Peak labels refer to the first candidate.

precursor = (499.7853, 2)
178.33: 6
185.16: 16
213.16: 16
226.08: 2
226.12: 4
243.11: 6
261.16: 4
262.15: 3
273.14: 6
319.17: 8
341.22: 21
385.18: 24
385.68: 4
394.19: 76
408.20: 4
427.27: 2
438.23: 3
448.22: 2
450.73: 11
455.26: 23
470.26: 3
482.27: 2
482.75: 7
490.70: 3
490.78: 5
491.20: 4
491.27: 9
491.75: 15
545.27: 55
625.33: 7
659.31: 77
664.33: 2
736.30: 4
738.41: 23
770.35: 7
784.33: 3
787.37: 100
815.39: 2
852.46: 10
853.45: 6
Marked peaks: 261.16: y_2 +NK; 625.33: b_5; 738.41: b_6 +I; 852.46: b_7 +N; 490.78: precursor-H2O 2+; 491.27: precursor-NH3 2+
Putative peptide: RPEELINK
ID confidence: fairly high
Chemical formula: C43H75N13O14
Theoretical neutral mass: 997.5556 Da
Precursor mass error: +0.4 ppm
Backbone bonds with an ion: 3 of 7
Neutral mass: 997.556 Da

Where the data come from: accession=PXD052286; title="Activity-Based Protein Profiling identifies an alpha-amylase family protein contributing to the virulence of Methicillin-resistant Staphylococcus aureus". The sample material stems from Staphylococcus aureus. Experimental condition: strain: USA300 JE2; material: cells; medium: tryptic soy agar with 100 mM MgCl2; time: 24 h growth; extract: streptavidin enrichment of probe-labelled proteins. The proteins underwent trypsin digestion. The instrument in this experiment was LTQ Orbitrap; ions were fragmented by CID.